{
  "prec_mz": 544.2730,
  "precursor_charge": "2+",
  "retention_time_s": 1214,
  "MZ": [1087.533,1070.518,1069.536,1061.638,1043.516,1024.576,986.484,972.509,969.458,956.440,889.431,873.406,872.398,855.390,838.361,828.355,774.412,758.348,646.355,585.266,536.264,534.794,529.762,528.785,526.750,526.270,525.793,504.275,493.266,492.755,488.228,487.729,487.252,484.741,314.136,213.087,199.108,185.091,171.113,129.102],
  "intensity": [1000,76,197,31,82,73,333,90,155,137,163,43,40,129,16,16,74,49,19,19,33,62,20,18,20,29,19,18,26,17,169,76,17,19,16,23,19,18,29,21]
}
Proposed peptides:
* TPDQDRDKI (confidence 99%)
Modifications: none
Elemental formula: C44H74N14O18
Backbone bonds with an ion: 6 of 8
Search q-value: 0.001
Taxon: Homo sapiens
Ion assignments: 646.36: y5; 774.41: y6; 889.43: y7; 986.48: y8; 199.11: b2; 314.14: b3; 828.36: b7; 956.44: b8; 872.40: y7-NH3; 969.46: y8-NH3; 484.74: y8-H2O++; 171.11: a2; 1087.53: prec; 873.41: y7-NH3 isotope

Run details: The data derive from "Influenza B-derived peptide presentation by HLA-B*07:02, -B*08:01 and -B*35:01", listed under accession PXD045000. Origin (species): Homo sapiens. Experimental condition: strain: C1R.B*07:02; material: B-lymphoblastoid cells; genotype: transfected with HLA-B*07:02; treatment: uninfected; extract: HLA class I peptides immunopurified with W6/32 antibody; fraction: pool 6. Digestion enzyme: none used. Data were collected on Q Exactive.